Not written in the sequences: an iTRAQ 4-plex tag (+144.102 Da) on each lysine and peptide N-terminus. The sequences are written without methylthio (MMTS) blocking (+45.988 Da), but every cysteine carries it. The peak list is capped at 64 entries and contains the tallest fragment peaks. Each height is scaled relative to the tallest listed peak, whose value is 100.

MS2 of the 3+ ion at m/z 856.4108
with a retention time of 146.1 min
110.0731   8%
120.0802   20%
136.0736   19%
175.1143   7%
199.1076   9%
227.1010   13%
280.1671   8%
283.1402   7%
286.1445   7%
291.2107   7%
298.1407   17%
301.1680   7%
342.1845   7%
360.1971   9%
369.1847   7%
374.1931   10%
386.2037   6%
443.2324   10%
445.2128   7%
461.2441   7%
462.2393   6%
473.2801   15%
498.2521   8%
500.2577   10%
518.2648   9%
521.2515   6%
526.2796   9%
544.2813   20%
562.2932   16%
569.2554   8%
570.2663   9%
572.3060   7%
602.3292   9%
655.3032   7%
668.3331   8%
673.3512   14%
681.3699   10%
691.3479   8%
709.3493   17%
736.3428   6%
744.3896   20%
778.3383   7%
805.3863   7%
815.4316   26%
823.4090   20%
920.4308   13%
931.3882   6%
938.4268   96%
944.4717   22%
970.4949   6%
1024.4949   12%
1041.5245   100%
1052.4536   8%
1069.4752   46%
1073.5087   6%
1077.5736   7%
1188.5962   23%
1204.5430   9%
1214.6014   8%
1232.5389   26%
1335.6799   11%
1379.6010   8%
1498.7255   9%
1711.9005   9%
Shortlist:
- GGTTTFNDMYFFPEAAAEVAQR: 99%
Precursor error: +7.2 ppm
Cleavages seen: 16 of 21
Source protein: TRZ/ATZ family hydrolase (DN052_00315, A0A2W1KIH5)
Position in protein: 120-141
Taxon: Acidithiobacillus ferrooxidans
Annotated peaks: y_10 at 1041.5245; b_8 at 938.4268; b_9 at 1069.4752; y_8 at 815.4316; b_10 at 1232.5389; y_11 at 1188.5962; y_9 at 944.4717; y_7 at 744.3896; b_7 at 823.4090; imm. F at 120.0802; b_5-H2O at 544.2813; imm. Y at 136.0736; b_6 at 709.3493; b_5 at 562.2932; y_4 at 473.2801; y_6 at 673.3512; b_8-H2O at 920.4308; internal-PE at 227.1010; y_10-NH3 at 1024.4949; y_12 at 1335.6799; b_4-H2O at 443.2324; y_13 at 1498.7255; y_5 at 602.3292; internal-PE-CO at 199.1076; b_3 at 360.1971; a_10 at 1204.5430; b_11 at 1379.6010; b_9-NH3 at 1052.4536; y_12++ at 668.3331; internal-PEAAAE at 569.2554; b_6-H2O at 691.3479; b_4 at 461.2441; y_2-NH3 at 286.1445; b_7-H2O at 805.3863; b_3-H2O at 342.1845

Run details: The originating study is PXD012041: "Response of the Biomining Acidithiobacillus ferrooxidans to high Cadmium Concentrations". Origin (species): Acidithiobacillus ferrooxidans ATCC 53993. Conditions of this sample: strain: ATCC 53993; material: cells; itraq mix: control (114), adapted to 100 mM CdSO4 (115), 60 min shock in 75 mM CdSO4 (116). Proteolytic enzyme: trypsin. The peptides were measured on TripleTOF 5600.